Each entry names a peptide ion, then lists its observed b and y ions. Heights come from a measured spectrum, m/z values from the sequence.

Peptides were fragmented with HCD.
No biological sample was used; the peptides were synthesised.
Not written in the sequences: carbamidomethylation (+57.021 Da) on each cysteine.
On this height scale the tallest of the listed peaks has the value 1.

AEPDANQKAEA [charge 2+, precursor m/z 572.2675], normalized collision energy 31
{201.087, 0.32} b2+
{219.098, 0.03} y2+
{290.135, 0.02} y3+
{418.230, 0.06} y4+
{427.704, 0.17} b8++
{463.222, 0.05} b9++
{472.228, 1.00} y9++
{546.288, 0.03} y5+
{660.331, 0.06} y6+
{731.368, 0.13} y7+
{846.395, 0.16} y8+
{854.400, 0.07} b8+
{925.437, 0.03} b9+
{943.448, 0.26} y9+

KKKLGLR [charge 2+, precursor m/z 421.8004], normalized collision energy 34
{175.119, 0.40} y1+
{257.197, 0.15} b2+
{288.203, 0.07} y2+
{293.705, 0.04} y5++
{345.224, 0.26} y3+
{357.753, 0.18} y6++
{385.292, 0.02} b3+
{458.309, 0.39} y4+
{498.376, 0.01} b4+
{586.404, 1.00} y5+
{668.482, 0.01} b6+
{714.498, 0.54} y6+

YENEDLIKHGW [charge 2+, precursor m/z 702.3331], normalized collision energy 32
{205.097, 0.14} y1+
{262.119, 0.32} y2+
{293.113, 0.70} b2+
{399.178, 1.00} y3+
{407.156, 0.19} b3+
{499.259, 0.08} y8++
{527.273, 0.67} y4+
{536.199, 0.08} b4+
{556.280, 0.34} y9++
{600.288, 0.05} b10++
{620.801, 0.18} y10++
{640.357, 0.36} y5+
{651.226, 0.13} b5+
{753.441, 0.32} y6+
{764.310, 0.06} b6+
{868.468, 0.44} y7+
{997.510, 0.21} y8+
{1111.553, 0.59} y9+
{1240.596, 0.08} y10+

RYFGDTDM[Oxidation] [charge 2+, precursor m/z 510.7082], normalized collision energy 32
{166.053, 0.86} y1+
{281.080, 0.23} y2+
{320.172, 0.08} b2+
{467.240, 0.16} b3+
{524.262, 0.16} b4+
{639.289, 0.84} b5+
{740.336, 0.24} b6+
{855.363, 1.00} b7+

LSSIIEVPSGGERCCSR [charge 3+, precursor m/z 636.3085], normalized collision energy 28
{201.123, 0.11} b2+
{288.155, 0.06} b3+
{401.239, 0.06} b4+
{514.324, 0.01} b5+
{534.719, 0.01} y9++
{583.245, 0.43} y10++
{632.780, 0.33} y11++
{697.301, 0.79} y12++
{753.843, 1.00} y13++
{810.385, 0.16} y14++
{853.901, 0.39} y15++
{897.417, 0.21} y16++

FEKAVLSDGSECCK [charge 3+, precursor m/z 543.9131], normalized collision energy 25
{147.113, 0.08} y1+
{277.118, 0.20} b2+
{298.612, 0.02} y4++
{307.143, 0.17} y2+
{342.128, 0.15} y5++
{344.705, 0.18} b6++
{370.639, 0.18} y6++
{388.221, 0.12} b7++
{405.213, 0.03} b3+
{428.152, 0.17} y7++
{445.735, 0.28} b8++
{467.174, 0.52} y3+
{471.668, 0.22} y8++
{474.245, 0.06} b9++
{476.250, 0.12} b4+
{517.761, 0.06} b10++
{528.210, 0.08} y9++
{575.319, 0.69} b5+
{596.217, 0.65} y4+
{677.310, 0.15} y12++
{683.249, 0.43} y5+
{688.403, 0.51} b6+
{740.270, 1.00} y6+
{741.832, 0.11} y13++
{775.435, 0.17} b7+
{855.297, 0.60} y7+
{890.462, 0.11} b8+
{942.329, 0.60} y8+
{947.483, 0.06} b9+

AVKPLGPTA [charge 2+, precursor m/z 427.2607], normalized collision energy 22
{171.113, 0.48} b2+
{191.103, 0.02} y2+
{288.155, 0.09} y3+
{299.208, 0.04} b3+
{332.213, 0.12} b7++
{342.208, 0.01} y7++
{345.177, 0.08} y4+
{382.737, 0.26} b8++
{391.742, 0.06} y8++
{396.261, 0.05} b4+
{458.261, 0.01} y5+
{509.345, 0.08} b5+
{555.314, 0.34} y6+
{566.366, 0.28} b6+
{683.409, 1.00} y7+
{764.466, 0.07} b8+
{782.477, 0.04} y8+

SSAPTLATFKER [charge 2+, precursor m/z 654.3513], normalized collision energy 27
{175.071, 0.03} b2+
{175.119, 0.04} y1+
{246.108, 0.02} b3+
{304.162, 0.02} y2+
{432.257, 0.01} y3+
{432.751, 0.02} y7++
{483.274, 0.03} y8++
{531.801, 1.00} y9++
{557.293, 0.01} b6+
{567.319, 0.24} y10++
{579.325, 0.04} y4+
{610.835, 0.04} y11++
{628.330, 0.01} b7+
{680.373, 0.13} y5+
{751.410, 0.20} y6+
{864.494, 0.10} y7+
{965.541, 0.10} y8+
{1062.594, 0.29} y9+
{1133.584, 0.03} b11+

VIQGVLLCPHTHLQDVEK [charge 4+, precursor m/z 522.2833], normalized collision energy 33
{147.113, 0.44} y1+
{213.160, 0.46} b2+
{276.155, 0.19} y2+
{341.218, 0.05} b3+
{375.224, 0.23} y3+
{398.240, 0.05} b4+
{455.219, 0.04} y11+++
{485.254, 0.06} y8++
{490.251, 0.16} y4+
{497.308, 0.04} b5+
{553.783, 0.50} y9++
{602.309, 1.00} y10++
{604.326, 0.06} b16+++
{618.309, 0.14} y5+
{647.340, 0.03} b17+++
{682.325, 0.73} y11++
{731.393, 0.16} y6+
{738.867, 0.57} y12++
{795.409, 0.45} y13++
{844.943, 0.06} y14++
{868.452, 0.21} y7+
{969.500, 0.27} y8+
{970.507, 0.15} b17++
{1106.559, 0.06} y9+
{1203.612, 0.26} y10+

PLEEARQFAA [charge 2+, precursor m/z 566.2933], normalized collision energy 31
{161.092, 0.16} y2+
{211.144, 0.31} b2+
{340.187, 0.09} b3+
{412.717, 0.15} b7++
{486.251, 0.11} b8++
{521.769, 0.10} b9++
{663.357, 0.25} y6+
{792.400, 0.28} y7+
{824.426, 0.11} b7+
{921.442, 1.00} y8+
{971.495, 0.10} b8+
{1034.526, 0.59} y9+

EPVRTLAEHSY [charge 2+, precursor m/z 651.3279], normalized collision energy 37
{182.081, 0.11} y1+
{269.113, 0.11} y2+
{406.172, 0.11} y3+
{482.272, 0.05} b4+
{517.275, 0.14} b9++
{535.215, 0.01} y4+
{538.280, 0.06} y9++
{560.791, 0.13} b10++
{583.320, 0.02} b5+
{586.807, 0.04} y10++
{606.252, 0.02} y5+
{696.404, 0.05} b6+
{767.441, 0.33} b7+
{896.484, 1.00} b8+
{976.485, 0.01} y8+
{1033.542, 0.05} b9+
{1075.553, 0.01} y9+

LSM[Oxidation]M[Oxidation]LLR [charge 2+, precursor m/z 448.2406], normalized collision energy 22
{175.119, 0.23} y1+
{201.123, 0.30} b2+
{288.203, 0.14} y2+
{348.183, 0.58} y5++
{391.699, 1.00} y6++
{401.287, 0.11} y3+
{495.194, 0.05} b4+
{548.323, 0.25} y4+
{608.278, 0.07} b5+
{695.358, 0.50} y5+
{721.362, 0.06} b6+
{782.390, 0.66} y6+

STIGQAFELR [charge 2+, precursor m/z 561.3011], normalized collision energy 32
{175.119, 0.05} y1+
{189.087, 0.16} b2+
{288.203, 0.11} y2+
{359.193, 0.02} b4+
{382.208, 0.02} y6++
{417.246, 0.06} y3+
{467.261, 0.02} y8++
{564.314, 0.18} y4+
{635.351, 0.31} y5+
{763.410, 0.16} y6+
{820.431, 1.00} y7+
{933.515, 0.25} y8+